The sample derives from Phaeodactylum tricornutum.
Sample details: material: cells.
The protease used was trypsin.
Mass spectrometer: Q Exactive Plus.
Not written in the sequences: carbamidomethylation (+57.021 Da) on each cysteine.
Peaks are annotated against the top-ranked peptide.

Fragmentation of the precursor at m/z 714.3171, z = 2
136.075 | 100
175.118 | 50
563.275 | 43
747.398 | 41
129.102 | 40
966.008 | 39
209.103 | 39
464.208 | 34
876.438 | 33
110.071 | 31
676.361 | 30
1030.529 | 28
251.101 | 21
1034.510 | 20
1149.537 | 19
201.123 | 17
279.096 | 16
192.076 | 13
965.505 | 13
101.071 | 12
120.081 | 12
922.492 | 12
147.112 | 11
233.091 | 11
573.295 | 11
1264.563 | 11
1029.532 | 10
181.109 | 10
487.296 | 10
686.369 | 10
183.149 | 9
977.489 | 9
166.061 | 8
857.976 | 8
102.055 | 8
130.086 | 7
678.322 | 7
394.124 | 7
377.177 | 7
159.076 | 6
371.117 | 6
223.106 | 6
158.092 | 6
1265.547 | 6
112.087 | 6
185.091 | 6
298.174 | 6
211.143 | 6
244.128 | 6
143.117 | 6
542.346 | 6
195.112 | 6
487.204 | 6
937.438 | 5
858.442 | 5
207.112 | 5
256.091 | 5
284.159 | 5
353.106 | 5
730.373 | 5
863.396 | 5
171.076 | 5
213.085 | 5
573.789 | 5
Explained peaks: imm. E (102.055); imm. R-NH3 (112.087); imm. Y (136.075); y1-NH3 (158.092); internal GT (159.076); y1 (175.118); a2 (251.101); b2 (279.096); y3 (377.177); b3 (394.124); y4 (464.208); y5 (563.275); y6 (676.361); y7-NH3 (730.373); y7 (747.398); y8 (876.438); y9 (977.489); y10 (1034.510); y11 (1149.537); y12 (1264.563)
Top hit: YDDGTEAIVSSDR (prob. 0.99)
Modifications: none | Theoretical neutral mass: 1426.6212 Da | Error: -1.1 ppm | Intensity explained: 50% | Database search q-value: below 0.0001 | Protein match: Uncharacterized protein (PHATRDRAFT_44393, B7FTY3) | Residues: 249-261 | Protein's organism: Phaeodactylum tricornutum | Neutral mass: 1426.620 Da